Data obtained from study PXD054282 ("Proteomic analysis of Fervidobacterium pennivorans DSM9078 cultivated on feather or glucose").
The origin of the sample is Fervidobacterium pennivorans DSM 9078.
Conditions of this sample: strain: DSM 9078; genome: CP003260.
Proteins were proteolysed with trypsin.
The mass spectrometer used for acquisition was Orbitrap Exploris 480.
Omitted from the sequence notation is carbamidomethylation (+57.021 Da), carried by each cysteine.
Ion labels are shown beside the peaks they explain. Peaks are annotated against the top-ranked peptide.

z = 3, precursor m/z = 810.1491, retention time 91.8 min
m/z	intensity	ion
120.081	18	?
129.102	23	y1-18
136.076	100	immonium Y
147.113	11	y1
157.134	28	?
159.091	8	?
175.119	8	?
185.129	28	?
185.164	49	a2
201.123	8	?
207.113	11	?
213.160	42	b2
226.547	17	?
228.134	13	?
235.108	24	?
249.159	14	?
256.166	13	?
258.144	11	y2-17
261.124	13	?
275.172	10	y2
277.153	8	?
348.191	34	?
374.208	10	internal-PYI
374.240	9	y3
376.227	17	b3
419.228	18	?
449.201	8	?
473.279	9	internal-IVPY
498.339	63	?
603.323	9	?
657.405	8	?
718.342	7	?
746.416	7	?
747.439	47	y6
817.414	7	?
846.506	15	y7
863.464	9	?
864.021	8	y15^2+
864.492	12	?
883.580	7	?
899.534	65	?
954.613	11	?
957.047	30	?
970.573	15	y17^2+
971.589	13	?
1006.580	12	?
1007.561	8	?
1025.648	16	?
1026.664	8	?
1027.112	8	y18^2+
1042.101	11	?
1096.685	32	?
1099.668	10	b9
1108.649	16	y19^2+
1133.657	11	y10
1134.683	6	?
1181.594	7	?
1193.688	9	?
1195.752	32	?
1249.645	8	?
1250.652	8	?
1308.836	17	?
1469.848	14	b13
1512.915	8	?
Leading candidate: IVYINVIRQPVSSIVPYIVQK
P(correct): 99%
PTMs: none
Elemental formula: C115H190N28O29
Mass error: +0.0 ppm
Share of listed intensity explained: 38%
Cleavages seen: 12 of 20
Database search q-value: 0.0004
Taxon: Fervidobacterium pennivorans
Residues whose order the peaks leave open: I1-V2, N5-V6, I7-Q9, P10-V11, P16-I18
Likely also present: ALYAVDPTSGFIVAAALIRPEKK [z=3] - 185.129 b2 | 348.191 b3 | 419.228 b4 | 657.405 y5 | 954.613 y8 | 1025.648 y9 | 1096.685 y10 | 1195.752 y11 | 1308.836 y12